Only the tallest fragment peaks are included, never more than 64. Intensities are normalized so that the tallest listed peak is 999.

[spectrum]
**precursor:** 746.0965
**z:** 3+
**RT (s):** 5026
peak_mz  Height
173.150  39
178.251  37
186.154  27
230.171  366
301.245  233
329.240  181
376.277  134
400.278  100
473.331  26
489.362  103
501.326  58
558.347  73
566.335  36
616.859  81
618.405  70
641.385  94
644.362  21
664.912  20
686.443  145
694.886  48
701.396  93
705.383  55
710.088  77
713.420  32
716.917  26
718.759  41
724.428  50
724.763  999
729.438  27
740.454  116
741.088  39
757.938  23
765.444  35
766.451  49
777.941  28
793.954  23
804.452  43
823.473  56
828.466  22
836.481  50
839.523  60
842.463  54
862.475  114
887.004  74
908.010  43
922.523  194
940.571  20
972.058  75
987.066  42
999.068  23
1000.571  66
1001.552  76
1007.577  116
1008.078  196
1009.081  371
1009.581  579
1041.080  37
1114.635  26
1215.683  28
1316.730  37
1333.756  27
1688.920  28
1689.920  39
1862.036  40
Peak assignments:
ion	m/z
y1 +K[TMT6plex]	376.28
y2 +I	489.36
y3 +E	618.41
y5 +DE	862.48
y7^2+ +IR	566.34
y8^2+ +T	616.86
y9 +T	1333.76
y10^2+ +V	716.92
y11^2+ +V	766.45
b1 +[TMT6plex]-V	329.24
b2 +A	400.28
b3 +T	501.33
b4 +G	558.35
b5 +M[Oxidation]	705.38
b6 +V	804.45
y4-H2O	729.44
y6-H2O	1000.57
y6-NH3	1001.55
y7-NH3	1114.64
y8-NH3	1215.68
y9-NH3	1316.73
y11-NH3^2+	757.94
b5-CH4SO	641.39
b6-CH4SO	740.45
b7-CH4SO	839.52
b8-CH4SO	940.57
a1	301.25
a3	473.33
p-CH4SO^3+	724.76
intact tag	230.17
Ranked matches: {"[TMT6plex]-VATGM[Oxidation]VVTTIRDEEIK[TMT6plex]": "99%"}
Modifications: a TMT 6/10/11-plex tag on the N-terminus, oxidation on M5 and a TMT 6/10/11-plex tag on K16
Formula: C91[13C]8H172N22[15N]2O31S
Monoisotopic mass: 2235.2550 Da
Precursor error: +5.7 ppm
Explained intensity: 54%
Backbone bonds with an ion: 13 of 15
Source protein: Methyl-accepting chemotaxis sensory transducer (Dhaf_4516, B8FWL9)
Taxon: Desulfitobacterium hafniense
Neutral mass: 2235.268 Da
Order not shown by the fragments: I10-R11, D12-E13

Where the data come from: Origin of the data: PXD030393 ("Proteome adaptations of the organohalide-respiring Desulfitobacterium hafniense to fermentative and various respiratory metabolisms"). Sample from Desulfitobacterium hafniense DCB-2. Conditions of this sample: strain: DCB-2; material: cells; extract: OFF-Gel peptide fraction; fraction: 03. Protein cleavage by trypsin. Measured on Orbitrap Fusion Lumos (HCD).